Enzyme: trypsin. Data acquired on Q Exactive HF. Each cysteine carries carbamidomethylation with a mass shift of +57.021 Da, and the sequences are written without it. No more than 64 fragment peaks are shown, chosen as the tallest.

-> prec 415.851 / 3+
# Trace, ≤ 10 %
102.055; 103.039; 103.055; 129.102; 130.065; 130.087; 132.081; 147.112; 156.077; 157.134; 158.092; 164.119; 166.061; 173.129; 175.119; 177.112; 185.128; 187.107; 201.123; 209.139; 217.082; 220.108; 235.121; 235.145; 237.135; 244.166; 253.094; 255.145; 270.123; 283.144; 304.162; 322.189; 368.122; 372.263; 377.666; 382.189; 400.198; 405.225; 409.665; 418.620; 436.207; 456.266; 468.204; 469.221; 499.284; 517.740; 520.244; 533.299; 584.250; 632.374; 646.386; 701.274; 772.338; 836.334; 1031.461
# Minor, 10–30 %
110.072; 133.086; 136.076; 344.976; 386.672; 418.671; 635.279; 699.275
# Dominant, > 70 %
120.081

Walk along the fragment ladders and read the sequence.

The precursor at m/z 415.851 with charge 3+ has a neutral mass of 1244.531 Da.

The y series goes from the C-terminus, and its starting value is water plus a proton (19.018):
y1 175.119: +156.101 = R
y2 322.189: +147.070 = F
y3 469.221: +147.032 = M(+15.99)
y4 584.250: +115.029 = D
y5 699.275: +115.025 = maybe D
y6 836.334: +137.059 = H
From the last y ion up to MH+: 409.20 = an open gap

Putting the steps together: {409.20}H{115.025}DM(+15.99)FR. This is not a full sequence.

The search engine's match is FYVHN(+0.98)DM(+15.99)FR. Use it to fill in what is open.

The gap of 409.20 is FYV, calculated 409.200.
The gap of 115.025 is N(+0.98), calculated 115.027.
The peptide's calculated mass is 1244.528 Da.

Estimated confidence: very high
Fragment annotation: [(110.07, "immonium H"), (120.08, "immonium F"), (136.08, "immonium Y"), (158.09, "y1-NH3"), (175.12, "y1"), (209.14, "internal-VH-CO"), (237.14, "internal-VH"), (253.09, "internal-HN(+0.98)"), (283.14, "a2"), (322.19, "y2"), (368.12, "internal-HN(+0.98)D"), (386.67, "y6-CH4SO²⁺"), (400.20, "internal-YVH"), (405.23, "y3-CH4SO"), (409.67, "y6-H2O²⁺"), (418.67, "y6²⁺"), (436.21, "y7-CH4SO²⁺"), (468.20, "y7²⁺"), (469.22, "y3"), (584.25, "y4"), (635.28, "y5-CH4SO"), (699.28, "y5"), (772.34, "y6-CH4SO"), (836.33, "y6")]